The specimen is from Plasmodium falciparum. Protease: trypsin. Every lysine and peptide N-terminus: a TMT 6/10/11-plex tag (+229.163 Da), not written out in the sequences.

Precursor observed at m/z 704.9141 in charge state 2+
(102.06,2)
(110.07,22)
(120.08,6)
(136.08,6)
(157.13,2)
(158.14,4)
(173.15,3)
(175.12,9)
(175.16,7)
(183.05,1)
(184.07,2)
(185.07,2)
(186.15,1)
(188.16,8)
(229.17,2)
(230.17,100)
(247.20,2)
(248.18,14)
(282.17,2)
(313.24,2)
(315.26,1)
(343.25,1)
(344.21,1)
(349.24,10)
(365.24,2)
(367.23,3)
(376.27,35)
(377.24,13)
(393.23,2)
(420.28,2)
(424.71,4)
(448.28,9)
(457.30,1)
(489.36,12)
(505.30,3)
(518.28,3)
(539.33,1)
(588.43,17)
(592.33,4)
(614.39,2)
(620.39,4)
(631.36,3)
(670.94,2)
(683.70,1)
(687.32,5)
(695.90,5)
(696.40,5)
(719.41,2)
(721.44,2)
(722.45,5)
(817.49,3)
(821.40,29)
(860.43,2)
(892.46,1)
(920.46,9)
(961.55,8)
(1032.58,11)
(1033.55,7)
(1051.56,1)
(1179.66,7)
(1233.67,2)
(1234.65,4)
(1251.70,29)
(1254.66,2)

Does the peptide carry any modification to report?
No modification to report.

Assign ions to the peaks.
* 376.27 = y1
* 489.36 = y2
* 588.43 = y3
* 817.49 = y5
* 961.55 = y7
* 1032.58 = y8
* 377.24 = b1
* 448.28 = b2
* 505.30 = b3
* 592.33 = b4
* 821.40 = b6
* 920.46 = b7
* 1033.55 = b8
* 349.24 = a1
* 420.28 = a2
* 695.90 = prec-H2O^2
* 696.40 = prec-NH3^2
* 120.08 = immonium F
* 230.17 = tag ion

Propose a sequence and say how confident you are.
#1 FAGSNDVLK (0.99)

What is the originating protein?
26S proteasome regulatory subunit RPN1, putative (PF3D7_0205900, O96153), residues 611 to 619.

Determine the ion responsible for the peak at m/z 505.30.
m/z 505.30 is labelled b3, which refers to the first 3 residues (FAG), charge 1+.

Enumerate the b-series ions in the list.
b1, b2, b3, b4, b6, b7 and b8.

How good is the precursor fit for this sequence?
Calc. m/z 704.9137, error +0.6 ppm.